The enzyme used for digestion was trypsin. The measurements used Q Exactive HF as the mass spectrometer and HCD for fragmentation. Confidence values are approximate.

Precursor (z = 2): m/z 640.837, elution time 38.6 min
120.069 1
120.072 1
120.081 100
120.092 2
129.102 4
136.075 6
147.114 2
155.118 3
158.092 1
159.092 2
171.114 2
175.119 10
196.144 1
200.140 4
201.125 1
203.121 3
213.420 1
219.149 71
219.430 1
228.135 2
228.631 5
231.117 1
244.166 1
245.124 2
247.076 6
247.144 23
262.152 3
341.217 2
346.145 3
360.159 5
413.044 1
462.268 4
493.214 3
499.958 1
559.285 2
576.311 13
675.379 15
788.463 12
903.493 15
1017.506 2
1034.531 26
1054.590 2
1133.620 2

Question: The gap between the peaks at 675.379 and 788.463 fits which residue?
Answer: Delta = 113.084; match: leucine or isoleucine (L/I) (residue mass 113.084).

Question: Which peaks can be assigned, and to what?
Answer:
175.119 y1 +R
262.152 y2 +S
462.268 y4 +SL
576.311 y5 +N
675.379 y6 +V
788.463 y7 +L
903.493 y8 +D
1034.531 y9 +M
247.144 b2 +FV
493.214 b4 +MD
158.092 y1-NH3
245.124 y2-NH3
559.285 y5-NH3
1017.506 y9-NH3
219.149 a2
201.125 int. SL
203.121 int. VM-CO
231.117 int. VM
247.076 int. MD
346.145 int. VMD
360.159 int. MDL
120.081 imm F

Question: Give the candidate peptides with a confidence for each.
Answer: FVMDLVNSLSR (very strong, 99%)

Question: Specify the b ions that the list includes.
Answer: b2 and b4.

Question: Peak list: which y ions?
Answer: y1, y2, y4, y5, y6, y7, y8 and y9.

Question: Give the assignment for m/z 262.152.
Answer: Identity of m/z 262.152: y2 - the last 2 residues (SR), charge 1+.